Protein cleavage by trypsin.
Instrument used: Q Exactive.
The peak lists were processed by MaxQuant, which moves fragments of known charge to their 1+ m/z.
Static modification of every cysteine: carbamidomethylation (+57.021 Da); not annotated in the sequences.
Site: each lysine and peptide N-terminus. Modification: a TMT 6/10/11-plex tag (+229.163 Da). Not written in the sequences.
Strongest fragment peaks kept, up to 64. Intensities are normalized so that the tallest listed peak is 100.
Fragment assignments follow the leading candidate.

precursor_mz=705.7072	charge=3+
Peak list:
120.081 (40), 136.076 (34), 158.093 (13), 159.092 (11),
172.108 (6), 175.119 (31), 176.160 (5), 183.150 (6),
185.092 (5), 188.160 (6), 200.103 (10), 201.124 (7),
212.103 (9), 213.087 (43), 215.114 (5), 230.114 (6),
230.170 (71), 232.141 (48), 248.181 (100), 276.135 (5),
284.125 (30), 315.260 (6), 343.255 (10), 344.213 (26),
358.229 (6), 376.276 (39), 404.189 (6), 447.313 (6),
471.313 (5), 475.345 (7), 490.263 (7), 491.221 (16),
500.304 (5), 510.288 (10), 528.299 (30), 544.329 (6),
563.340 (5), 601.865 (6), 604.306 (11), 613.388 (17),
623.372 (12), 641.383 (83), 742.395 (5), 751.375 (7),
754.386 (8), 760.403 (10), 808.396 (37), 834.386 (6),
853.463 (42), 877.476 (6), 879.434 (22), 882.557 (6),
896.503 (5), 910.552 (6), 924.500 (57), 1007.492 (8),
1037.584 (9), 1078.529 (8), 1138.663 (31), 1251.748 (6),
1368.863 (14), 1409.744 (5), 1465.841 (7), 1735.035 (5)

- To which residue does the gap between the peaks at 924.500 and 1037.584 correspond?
  The observed gap, 113.084, agrees with the residue mass of leucine or isoleucine (L/I), 113.084.

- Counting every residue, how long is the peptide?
  19 residues long.

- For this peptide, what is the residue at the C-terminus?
  R (arginine).

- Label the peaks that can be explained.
  641.383 → b4
230.170 → cleaved tag
924.500 → b7
232.141 → y2
213.087 → internal-PD
853.463 → b6
120.081 → immonium F
808.396 → y8
175.119 → y1
528.299 → b3
284.125 → internal-PDA
344.213 → b1
879.434 → y9
613.388 → a4
491.221 → y5
158.093 → y1-17
623.372 → b4-18
604.306 → y6
510.288 → b3-18
200.103 → internal-AQ
1037.584 → b8
1007.492 → y10
1078.529 → y11
201.124 → internal-SL
751.375 → y7
172.108 → internal-AQ-28
404.189 → y4
896.503 → a7
215.114 → y2-17
185.092 → internal-PS
276.135 → internal-AGF
500.304 → a3

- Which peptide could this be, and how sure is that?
  NPSLPDALAQAGFISGDGR
Certainty: 99%

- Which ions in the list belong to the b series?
  b1, b3, b4, b6, b7 and b8.